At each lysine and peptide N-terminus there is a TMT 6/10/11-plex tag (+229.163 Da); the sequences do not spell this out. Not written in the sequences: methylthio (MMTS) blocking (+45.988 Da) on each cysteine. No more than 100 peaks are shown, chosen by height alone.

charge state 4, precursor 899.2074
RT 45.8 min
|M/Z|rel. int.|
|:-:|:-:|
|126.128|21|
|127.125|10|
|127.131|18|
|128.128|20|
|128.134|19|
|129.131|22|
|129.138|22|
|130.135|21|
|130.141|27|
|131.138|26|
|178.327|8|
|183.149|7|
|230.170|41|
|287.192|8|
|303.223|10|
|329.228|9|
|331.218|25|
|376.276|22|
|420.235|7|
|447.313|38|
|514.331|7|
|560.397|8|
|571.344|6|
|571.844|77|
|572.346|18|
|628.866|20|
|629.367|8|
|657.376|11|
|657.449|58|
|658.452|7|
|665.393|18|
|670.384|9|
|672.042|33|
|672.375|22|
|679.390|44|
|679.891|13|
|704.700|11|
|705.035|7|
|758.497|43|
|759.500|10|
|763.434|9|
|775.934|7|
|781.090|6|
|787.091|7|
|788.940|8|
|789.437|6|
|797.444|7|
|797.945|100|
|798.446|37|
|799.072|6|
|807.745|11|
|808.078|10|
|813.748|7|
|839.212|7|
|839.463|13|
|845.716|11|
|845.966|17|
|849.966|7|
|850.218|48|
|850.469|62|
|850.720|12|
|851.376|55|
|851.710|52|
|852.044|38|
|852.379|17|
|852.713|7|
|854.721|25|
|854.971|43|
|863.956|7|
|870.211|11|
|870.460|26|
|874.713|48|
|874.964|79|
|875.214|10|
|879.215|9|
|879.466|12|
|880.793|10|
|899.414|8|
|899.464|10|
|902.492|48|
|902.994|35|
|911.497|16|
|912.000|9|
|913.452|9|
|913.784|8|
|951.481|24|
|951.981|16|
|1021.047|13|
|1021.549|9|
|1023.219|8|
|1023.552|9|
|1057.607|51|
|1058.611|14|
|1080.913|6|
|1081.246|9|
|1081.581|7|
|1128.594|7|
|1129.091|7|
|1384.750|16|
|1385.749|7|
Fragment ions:
y1	376.276
y2	447.313
y3	560.397
y4	657.449
y4++	329.228
y5	758.497
y8	1057.607
y11	1384.750
y15++	951.481
b1	331.218
b5++	514.331
b6++	571.844
b7++	628.866
b8++	679.390
b10++	763.434
y15-H3PO4++	902.492
b8-H2O++	670.384
b11-H3PO4++	797.945
a1	303.223
precursor-H3PO4++++	874.713
whole tag	230.170
reporter	126.128
reporter	127.125
reporter	127.131
reporter	128.128
reporter	128.134
reporter	129.131
reporter	129.138
reporter	130.135
reporter	130.141
reporter	131.138
b6++ iso1	572.346
b7++ iso1	629.367
y4 iso1	658.452
b8++ iso1	679.891
y5 iso1	759.500
b11-H3PO4++ iso1	798.446
precursor-H3PO4++++ iso1	874.964
precursor-H3PO4++++ iso2	875.214
y15-H3PO4++ iso1	902.994
y15++ iso1	951.981
y8 iso1	1058.611
y11 iso1	1385.749
Proposed peptide: TPEKLDNTPAS[Phospho]PPRS[Phospho]PTEPSDTPIAK [0.95]
Modified residues: phosphorylation on S11 and phosphorylation on S15
Calculated mass: 3592.8036 Da
Precursor error: -0.9 ppm
Explained intensity: 58%
Backbone bonds with an ion: 14 of 25
From protein: Transforming acidic coiled-coil-containing protein 2 (Tacc2, Q9JJG0)
Residues: 500-525
Residues the ladder does not order: P2-L5, P9-A10, P12-S15, P16-E18, P19-D21

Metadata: The specimen is from Mus musculus. Sample conditions: strain: C57BL/6J; material: quadriceps muscle; extract: TiO2 phosphopeptide enrichment (acetyl-lysine flow-through); sex: male; mixed groups: young, aged, aged + Corylin, pooled reference. Enzyme: trypsin. These spectra were measured on Orbitrap Fusion Lumos.